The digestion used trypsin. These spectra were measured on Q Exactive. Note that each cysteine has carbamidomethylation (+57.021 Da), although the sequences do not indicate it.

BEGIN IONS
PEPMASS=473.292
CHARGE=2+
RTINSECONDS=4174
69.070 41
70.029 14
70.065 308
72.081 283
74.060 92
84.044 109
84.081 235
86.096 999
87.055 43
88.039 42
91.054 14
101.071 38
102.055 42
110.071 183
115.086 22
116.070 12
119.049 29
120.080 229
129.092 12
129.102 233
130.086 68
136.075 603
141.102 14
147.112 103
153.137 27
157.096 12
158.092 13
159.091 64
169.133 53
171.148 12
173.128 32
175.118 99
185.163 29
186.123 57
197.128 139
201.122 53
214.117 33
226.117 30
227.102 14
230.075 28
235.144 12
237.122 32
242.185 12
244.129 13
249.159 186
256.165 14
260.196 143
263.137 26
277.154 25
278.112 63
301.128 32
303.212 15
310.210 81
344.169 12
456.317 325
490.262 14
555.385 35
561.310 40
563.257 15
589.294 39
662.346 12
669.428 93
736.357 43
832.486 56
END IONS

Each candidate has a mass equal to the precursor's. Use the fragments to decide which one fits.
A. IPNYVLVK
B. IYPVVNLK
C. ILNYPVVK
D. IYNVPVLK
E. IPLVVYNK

Answer: D, IYNVPVLK. b and y ions with a match: 2 for A, 5 for B, 2 for C, 8 for D and 2 for E.

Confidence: firm, 99%
Identified fragments: 70.07 (P immonium) | 72.08 (V immonium) | 84.08 (K-NH3 immonium) | 86.10 (L/I immonium) | 87.06 (N immonium) | 129.10 (y1-H2O) | 130.09 (y1-NH3) | 136.08 (Y immonium) | 147.11 (y1) | 169.13 (VP-CO internal) | 186.12 (NV-CO internal) | 197.13 (VP internal) | 214.12 (NV internal) | 242.19 (y2-H2O) | 249.16 (a2) | 260.20 (y2) | 277.15 (b2) | 278.11 (YN internal) | 310.21 (PVL internal) | 456.32 (y4) | 490.26 (b4) | 555.39 (y5) | 669.43 (y6) | 832.49 (y7)